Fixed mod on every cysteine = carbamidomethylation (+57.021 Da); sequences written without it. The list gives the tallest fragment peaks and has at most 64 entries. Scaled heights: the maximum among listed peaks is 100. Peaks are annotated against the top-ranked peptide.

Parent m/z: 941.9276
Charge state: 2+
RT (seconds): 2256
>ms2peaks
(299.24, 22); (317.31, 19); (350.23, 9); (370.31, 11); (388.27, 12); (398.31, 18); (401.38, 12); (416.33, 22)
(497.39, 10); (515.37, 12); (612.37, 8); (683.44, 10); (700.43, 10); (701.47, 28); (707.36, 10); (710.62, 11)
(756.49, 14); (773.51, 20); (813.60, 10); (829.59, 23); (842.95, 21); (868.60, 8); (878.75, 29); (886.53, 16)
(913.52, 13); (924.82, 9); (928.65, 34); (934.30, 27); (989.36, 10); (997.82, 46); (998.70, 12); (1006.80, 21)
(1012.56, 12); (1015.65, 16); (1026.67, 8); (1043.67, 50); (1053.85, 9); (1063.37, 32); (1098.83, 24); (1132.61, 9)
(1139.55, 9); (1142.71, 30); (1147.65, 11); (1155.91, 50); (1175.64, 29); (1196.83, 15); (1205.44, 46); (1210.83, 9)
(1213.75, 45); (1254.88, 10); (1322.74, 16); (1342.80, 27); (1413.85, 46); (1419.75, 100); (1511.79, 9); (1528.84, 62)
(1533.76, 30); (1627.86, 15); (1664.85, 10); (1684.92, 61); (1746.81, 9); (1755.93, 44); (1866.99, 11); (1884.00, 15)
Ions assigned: b3 (350.23), y12^2 (710.62), y7-NH3 (756.49), y7 (773.51), y8 (886.53), y9 (1015.65), y10 (1175.64), y11 (1322.74), y12 (1419.75), y13 (1533.76), y14 (1664.85)
Likeliest peptide: M[+15.9949]AMNPFCEIAVEEAVR
Match probability: 90%
Other possibilities: MAM[+15.9949]NPFCEIAVEEAVR, probability 10%
Modified residues: oxidation on M1; Chemical formula: C79H127N21O26S3; Theoretical neutral mass: 1881.8423 Da; Backbone bonds with an ion: 8 of 15; Precursor neutral mass: 1881.841 Da

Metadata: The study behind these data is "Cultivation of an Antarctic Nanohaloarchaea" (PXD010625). Experimental condition: run type: fraction series; organism: Candidatus Nanohaloarchaeum antarcticus with Halorubrum lacusprofundi (enrichment co-culture); material: cells (whole cell protein extract); extract: SDS-PAGE gel slice, in-gel trypsin digest; fraction: gel slice below 52 kDa. The digestion used trypsin. Which instrument? Orbitrap Fusion Lumos. Low-resolution MS/MS; allow 0.5 m/z on fragment masses.